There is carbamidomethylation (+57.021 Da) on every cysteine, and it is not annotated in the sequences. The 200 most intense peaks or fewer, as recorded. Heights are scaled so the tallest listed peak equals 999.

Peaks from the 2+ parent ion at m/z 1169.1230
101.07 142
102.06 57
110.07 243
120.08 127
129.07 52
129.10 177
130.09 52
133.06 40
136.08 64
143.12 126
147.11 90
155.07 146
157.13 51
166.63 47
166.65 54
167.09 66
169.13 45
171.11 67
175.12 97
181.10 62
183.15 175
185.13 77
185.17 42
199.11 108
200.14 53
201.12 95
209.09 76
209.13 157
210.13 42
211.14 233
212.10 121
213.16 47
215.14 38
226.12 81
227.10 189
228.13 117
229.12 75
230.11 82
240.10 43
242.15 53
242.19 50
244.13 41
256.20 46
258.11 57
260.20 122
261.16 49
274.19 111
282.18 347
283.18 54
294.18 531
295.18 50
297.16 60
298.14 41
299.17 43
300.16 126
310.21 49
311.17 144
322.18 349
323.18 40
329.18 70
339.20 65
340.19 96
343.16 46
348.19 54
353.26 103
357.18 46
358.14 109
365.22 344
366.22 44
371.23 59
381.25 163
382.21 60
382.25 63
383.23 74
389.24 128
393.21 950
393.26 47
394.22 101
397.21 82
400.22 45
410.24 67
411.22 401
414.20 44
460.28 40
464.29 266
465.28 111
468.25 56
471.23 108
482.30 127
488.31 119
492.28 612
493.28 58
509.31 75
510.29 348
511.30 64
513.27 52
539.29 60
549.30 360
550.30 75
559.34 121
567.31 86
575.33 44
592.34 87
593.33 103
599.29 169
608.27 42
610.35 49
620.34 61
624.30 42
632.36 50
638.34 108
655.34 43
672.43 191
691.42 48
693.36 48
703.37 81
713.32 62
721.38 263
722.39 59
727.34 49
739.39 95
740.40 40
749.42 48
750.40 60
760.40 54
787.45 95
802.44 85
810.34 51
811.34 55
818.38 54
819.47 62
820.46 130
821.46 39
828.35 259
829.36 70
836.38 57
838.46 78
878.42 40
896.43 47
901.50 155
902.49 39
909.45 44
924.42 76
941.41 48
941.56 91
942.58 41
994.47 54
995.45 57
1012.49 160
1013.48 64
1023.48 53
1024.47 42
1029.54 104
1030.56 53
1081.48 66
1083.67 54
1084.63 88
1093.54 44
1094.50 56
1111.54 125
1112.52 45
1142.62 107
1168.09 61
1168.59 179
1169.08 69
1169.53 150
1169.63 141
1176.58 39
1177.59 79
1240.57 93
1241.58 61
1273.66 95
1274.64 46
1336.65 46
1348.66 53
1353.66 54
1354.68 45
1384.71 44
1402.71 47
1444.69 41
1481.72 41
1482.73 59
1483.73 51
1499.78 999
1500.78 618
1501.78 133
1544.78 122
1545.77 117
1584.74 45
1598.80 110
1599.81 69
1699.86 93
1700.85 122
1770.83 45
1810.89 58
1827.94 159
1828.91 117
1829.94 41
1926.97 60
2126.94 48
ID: EPLAVGATVPEMLQNDLAVELK [very high]
Modifications: none; Elemental formula: C103H173N25O34S; Cleavages seen: 19 of 21; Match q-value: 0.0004; Protein: Bacterioferritin (A1356_03485, A0A177NRT3); Protein positions: 75-96; Precursor neutral mass: 2336.231 Da
Annotation: y1 = 147.11 | y2 = 260.20 | y3 = 389.24 | y4 = 488.31 | y5 = 559.34 | y6 = 672.43 | y7 = 787.45 | y8 = 901.50 | y9 = 1029.54 | y10 = 1142.62 | y12 = 1402.71 | y13 = 1499.78 | y13²⁺ = 750.40 | y17 = 1827.94 | b2 = 227.10 | b3 = 340.19 | b4 = 411.22 | b5 = 510.29 | b6 = 567.31 | b7 = 638.34 | b8 = 739.39 | b9 = 838.46 | y1-H2O = 129.10 | y1-NH3 = 130.09 | y2-H2O = 242.19 | y3-H2O = 371.23 | y12-H2O = 1384.71 | y12-NH3²⁺ = 693.36 | y13-NH3 = 1482.73 | b2-H2O = 209.09 | b3-H2O = 322.18 | b4-H2O = 393.21 | b5-H2O = 492.28 | b6-H2O = 549.30 | b7-H2O = 620.34 | b8-H2O = 721.38 | b9-H2O = 820.46 | b12-H2O = 1177.59 | a1 = 102.06 | a2 = 199.11 | a4 = 383.23 | a5 = 482.30 | a7 = 610.35 | int. GA = 129.07 | int. AV-CO = 143.12 | int. LA-CO = 157.13 | int. AV = 171.11 | int. PL-CO = 183.15 | int. LA = 185.13 | int. TV = 201.12 | int. PL = 211.14 | int. GAT-H2O = 212.10 | int. AVG = 228.13 | int. DL = 229.12 | int. GAT = 230.11 | int. LQ = 242.15 | int. PLA = 282.18 | int. AVGA = 299.17 | int. DLA = 300.16 | int. VGAT = 329.18 | int. NDL = 343.16 | int. PEM = 358.14 | int. PLAV = 381.25 | int. NDLA = 414.20 | int. PEML = 471.23 | int. PLAVGA = 509.31 | int. PEMLQ = 599.29 | Imm-Q = 101.07 | b3-H2O 13C = 323.18 | int. PLAV 13C = 382.25 | b4-H2O 13C = 394.22 | b5-H2O 13C = 493.28 | b5 13C = 511.30 | b6-H2O 13C = 550.30 | b8-H2O 13C = 722.39 | b8 13C = 740.40 | y13-NH3 13C = 1483.73 | y13 13C = 1500.78 | y13 13C2 = 1501.78

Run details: In terms of species, the sample is from Methylomonas sp. Conditions of this sample: strain: DH-1; material: cells; medium: nitrate mineral salts medium with 20% methane. The enzyme used for digestion was trypsin. MS/MS on Q Exactive Plus, fragmentation by HCD.